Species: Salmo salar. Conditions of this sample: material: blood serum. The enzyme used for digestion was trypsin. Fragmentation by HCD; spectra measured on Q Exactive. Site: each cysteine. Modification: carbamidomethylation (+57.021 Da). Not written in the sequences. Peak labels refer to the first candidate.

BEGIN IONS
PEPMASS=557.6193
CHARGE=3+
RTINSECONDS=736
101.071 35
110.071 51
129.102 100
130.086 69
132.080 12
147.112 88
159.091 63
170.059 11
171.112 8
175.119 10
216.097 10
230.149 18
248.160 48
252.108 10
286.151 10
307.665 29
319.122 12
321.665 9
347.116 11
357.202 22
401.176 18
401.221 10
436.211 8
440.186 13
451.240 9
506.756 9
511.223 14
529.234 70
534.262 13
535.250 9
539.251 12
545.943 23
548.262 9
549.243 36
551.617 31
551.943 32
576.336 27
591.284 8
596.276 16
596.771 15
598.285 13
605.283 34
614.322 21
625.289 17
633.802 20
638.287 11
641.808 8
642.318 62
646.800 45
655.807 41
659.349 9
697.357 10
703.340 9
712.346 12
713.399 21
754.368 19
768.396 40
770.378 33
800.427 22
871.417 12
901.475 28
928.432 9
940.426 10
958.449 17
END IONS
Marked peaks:
* 147.112 = y1
* 248.160 = y2
* 576.336 = y5
* 713.399 = y6
* 357.202 = y6++
* 800.427 = y7
* 901.475 = y8
* 451.240 = y8++
* 286.151 = b2
* 401.176 = b3
* 529.234 = b4
* 642.318 = b5
* 321.665 = b5++
* 770.378 = b6
* 871.417 = b7
* 436.211 = b7++
* 958.449 = b8
* 548.262 = b9++
* 605.283 = b10++
* 655.807 = b11++
* 712.346 = b12++
* 129.102 = y1-H2O
* 130.086 = y1-NH3
* 230.149 = y2-H2O
* 506.756 = y9-NH3++
* 511.223 = b4-H2O
* 625.289 = b5-NH3
* 539.251 = b9-H2O++
* 596.276 = b10-H2O++
* 596.771 = b10-NH3++
* 646.800 = b11-H2O++
* 703.340 = b12-H2O++
* 754.368 = b13-NH3++
* 614.322 = a5
* 551.617 = prec-H2O+++
* 551.943 = prec-NH3+++
* 216.097 = internal NT
* 252.108 = internal HN
* 440.186 = internal TSHN
* 101.071 = immonium Q
* 110.071 = immonium H
Possible sequences:
1) ERDQLQTSHNTLTK 0.99
Formula: C68H115N23O26
Theoretical neutral mass: 1669.8384 Da
Explained intensity: 75%
Bond coverage: 12 of 13
Observed mass: 1669.836 Da
Residues whose order the peaks leave open: E1-R2